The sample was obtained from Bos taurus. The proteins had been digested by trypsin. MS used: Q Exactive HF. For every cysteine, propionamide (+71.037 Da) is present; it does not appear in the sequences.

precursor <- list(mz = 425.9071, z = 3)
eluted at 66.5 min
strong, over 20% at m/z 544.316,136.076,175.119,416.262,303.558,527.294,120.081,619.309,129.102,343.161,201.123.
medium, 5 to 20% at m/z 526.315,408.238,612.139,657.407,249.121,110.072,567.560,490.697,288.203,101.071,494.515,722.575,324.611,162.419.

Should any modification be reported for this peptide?
No modifications to list.

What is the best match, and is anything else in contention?
IDLNYLQQLR
Reliability: high
Next best: none found

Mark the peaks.
- imm Q, 101.071
- imm Y, 136.076
- y1, 175.119
- a2, 201.123
- y2, 288.203
- int(DLN), 343.161
- y3, 416.262
- y4-NH3, 527.294
- y4, 544.316
- b5, 619.309
- y5, 657.407